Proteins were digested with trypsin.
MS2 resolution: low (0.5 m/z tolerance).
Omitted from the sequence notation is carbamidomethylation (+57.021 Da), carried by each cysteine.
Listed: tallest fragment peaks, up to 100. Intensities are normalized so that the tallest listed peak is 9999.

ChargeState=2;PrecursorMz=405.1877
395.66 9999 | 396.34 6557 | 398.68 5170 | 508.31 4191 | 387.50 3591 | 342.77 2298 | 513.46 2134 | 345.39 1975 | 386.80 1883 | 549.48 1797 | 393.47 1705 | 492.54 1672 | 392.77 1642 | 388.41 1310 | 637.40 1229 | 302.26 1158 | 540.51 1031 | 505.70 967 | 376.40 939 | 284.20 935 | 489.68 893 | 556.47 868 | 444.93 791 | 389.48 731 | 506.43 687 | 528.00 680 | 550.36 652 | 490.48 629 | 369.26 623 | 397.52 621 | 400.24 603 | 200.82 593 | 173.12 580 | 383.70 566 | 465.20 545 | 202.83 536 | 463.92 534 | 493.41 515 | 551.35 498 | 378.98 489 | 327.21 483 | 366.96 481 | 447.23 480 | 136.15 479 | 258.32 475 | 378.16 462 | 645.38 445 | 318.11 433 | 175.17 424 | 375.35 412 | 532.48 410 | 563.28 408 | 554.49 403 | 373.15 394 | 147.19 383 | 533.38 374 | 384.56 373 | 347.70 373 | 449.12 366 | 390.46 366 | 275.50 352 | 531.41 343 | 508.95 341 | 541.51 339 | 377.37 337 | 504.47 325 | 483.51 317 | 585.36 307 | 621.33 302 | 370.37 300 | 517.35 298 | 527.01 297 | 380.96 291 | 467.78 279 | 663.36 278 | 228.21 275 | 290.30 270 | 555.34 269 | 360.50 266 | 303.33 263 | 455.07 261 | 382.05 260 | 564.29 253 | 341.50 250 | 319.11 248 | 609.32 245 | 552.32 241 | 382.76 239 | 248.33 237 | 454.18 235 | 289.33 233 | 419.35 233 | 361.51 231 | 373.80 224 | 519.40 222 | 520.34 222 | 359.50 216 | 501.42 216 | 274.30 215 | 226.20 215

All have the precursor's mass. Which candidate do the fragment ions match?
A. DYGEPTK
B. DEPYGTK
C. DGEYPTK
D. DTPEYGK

C fits best. Count the b and y ions that match: 7 for A, 5 for B, 11 for C and 5 for D.

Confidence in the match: 0.98
Peak assignments: [(396.34, "precursor-H2O^2+"), (508.31, "y4"), (345.39, "y3"), (637.40, "y5"), (302.26, "b3"), (284.20, "b3-H2O"), (173.12, "b2"), (465.20, "b4"), (136.15, "imm(Y)"), (645.38, "b6-H2O"), (147.19, "y1"), (663.36, "b6"), (248.33, "y2")]